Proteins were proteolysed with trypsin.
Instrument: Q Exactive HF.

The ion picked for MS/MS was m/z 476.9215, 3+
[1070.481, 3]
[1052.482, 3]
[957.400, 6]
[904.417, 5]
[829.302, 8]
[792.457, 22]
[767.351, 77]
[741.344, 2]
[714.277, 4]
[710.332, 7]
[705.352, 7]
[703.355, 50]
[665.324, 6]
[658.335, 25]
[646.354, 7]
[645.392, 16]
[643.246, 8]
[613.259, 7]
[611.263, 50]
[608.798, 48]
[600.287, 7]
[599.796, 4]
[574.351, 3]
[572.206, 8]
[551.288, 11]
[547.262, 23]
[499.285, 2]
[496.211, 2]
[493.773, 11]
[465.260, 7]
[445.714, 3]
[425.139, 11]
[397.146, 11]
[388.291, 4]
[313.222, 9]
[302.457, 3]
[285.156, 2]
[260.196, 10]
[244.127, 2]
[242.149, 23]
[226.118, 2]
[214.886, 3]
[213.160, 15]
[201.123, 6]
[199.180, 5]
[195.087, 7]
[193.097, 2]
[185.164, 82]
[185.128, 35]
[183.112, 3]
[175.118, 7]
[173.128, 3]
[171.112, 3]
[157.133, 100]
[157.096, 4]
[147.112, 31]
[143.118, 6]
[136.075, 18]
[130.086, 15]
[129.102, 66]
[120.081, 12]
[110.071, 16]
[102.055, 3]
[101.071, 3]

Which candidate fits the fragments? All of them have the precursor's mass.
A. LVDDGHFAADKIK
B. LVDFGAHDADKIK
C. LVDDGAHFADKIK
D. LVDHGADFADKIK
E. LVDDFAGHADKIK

A
The b and y ions that match come to 12 for A, 8 for B, 10 for C, 8 for D and 9 for E.

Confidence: very strong, 99%
Peaks accounted for: 147.112: y1 +K, 260.196: y2 +I, 388.291: y3 +K, 574.351: y5 +AD, 645.392: y6 +A, 792.457: y7 +F, 465.260: y8++ +H, 493.773: y9++ +G, 551.288: y10++ +D, 608.798: y11++ +D, 658.335: y12++ +V, 213.160: b2 +LV, 129.102: y1-H2O, 130.086: y1-NH3, 599.796: y11-H2O++, 600.287: y11-NH3++, 185.164: a2, 425.139: DDGH internal, 110.071: immonium H, 120.081: immonium F
Apparently also in the isolation window: AIGVGMM[Oxidation]TR, 2+, precursor 476.24. Ions: 175.118: y1, 185.128: b2, 242.149: b3, 611.263: y5, 710.332: y6, 767.351: y7